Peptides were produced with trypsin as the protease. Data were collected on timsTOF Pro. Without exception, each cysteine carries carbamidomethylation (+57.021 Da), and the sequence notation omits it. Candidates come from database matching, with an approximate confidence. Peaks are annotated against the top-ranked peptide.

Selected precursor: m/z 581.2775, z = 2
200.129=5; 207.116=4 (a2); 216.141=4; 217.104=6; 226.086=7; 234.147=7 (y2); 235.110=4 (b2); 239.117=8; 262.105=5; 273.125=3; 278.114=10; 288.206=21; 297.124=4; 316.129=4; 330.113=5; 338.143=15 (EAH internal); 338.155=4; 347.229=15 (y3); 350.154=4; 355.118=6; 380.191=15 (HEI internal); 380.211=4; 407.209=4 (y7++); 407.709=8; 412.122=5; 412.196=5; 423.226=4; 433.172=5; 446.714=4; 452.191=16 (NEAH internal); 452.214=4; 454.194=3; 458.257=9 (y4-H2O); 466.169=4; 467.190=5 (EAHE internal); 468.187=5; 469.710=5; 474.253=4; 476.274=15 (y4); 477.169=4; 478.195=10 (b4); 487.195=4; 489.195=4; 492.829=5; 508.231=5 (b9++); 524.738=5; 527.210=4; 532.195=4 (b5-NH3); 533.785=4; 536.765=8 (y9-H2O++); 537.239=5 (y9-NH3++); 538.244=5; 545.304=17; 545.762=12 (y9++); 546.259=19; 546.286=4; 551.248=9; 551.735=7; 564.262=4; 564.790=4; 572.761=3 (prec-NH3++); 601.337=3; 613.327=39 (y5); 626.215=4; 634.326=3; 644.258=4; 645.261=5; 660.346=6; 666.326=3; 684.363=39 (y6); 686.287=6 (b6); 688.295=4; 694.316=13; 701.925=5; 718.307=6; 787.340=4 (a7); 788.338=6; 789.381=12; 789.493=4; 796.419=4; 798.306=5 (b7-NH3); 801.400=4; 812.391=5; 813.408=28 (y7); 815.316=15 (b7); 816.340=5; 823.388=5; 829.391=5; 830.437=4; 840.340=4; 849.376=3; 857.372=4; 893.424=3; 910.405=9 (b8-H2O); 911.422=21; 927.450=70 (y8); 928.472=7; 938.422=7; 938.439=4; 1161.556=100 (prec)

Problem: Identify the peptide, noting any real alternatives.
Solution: AYNEAHEISK [confident]

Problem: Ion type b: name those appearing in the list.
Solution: b2, b4, b6, b7 and b9.

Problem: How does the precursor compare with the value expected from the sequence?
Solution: The calculated m/z equals 581.2804; accordingly, the error equals -4.9 ppm.